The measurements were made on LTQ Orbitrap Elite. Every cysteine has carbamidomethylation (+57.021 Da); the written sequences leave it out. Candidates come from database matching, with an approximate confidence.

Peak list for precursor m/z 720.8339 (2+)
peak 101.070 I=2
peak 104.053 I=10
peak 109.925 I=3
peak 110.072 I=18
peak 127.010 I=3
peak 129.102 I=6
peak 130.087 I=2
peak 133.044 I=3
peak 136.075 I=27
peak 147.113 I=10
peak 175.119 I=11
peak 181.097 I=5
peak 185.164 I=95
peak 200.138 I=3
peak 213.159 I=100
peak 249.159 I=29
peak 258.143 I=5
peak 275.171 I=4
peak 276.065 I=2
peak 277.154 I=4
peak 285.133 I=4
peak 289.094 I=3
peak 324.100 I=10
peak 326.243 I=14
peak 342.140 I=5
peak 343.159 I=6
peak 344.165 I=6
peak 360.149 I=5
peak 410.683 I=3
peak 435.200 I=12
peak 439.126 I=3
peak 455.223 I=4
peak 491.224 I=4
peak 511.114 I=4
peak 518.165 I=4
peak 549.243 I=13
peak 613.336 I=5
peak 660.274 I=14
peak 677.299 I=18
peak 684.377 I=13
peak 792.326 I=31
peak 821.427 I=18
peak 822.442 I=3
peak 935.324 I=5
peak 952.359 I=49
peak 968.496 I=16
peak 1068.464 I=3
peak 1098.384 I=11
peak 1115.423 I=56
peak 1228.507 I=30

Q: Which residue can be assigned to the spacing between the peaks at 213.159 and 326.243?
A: The spacing of 113.084 matches leucine or isoleucine (L/I), whose residue mass is 113.084.

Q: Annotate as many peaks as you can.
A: 147.113 [y1] | 275.171 [y2] | 435.200 [y3] | 549.243 [y4] | 677.299 [y5] | 792.326 [y6] | 952.359 [y7] | 1115.423 [y8] | 1228.507 [y9] | 213.159 [b2] | 326.243 [b3] | 129.102 [y1-18] | 130.087 [y1-17] | 258.143 [y2-17] | 660.274 [y5-17] | 935.324 [y7-17] | 1098.384 [y8-17] | 185.164 [a2] | 249.159 [internal IY-28] | 276.065 [internal CD] | 277.154 [internal IY] | 289.094 [internal CQ] | 324.100 [internal YC] | 439.126 [internal YCD] | 518.165 [internal CDQN] | 101.070 [immonium Q] | 133.044 [immonium C(cam)] | 136.075 [immonium Y]

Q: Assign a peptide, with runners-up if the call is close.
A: LVIYCDQNCQK
Confidence: almost certain

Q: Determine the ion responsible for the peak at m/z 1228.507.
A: That's y9 at m/z 1228.507, in other words the last 9 residues (IYCDQNCQK), charge 1+.

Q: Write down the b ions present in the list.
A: b2 and b3.

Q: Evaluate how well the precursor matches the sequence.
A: Calculated m/z 720.8341 implies an error of -0.3 ppm.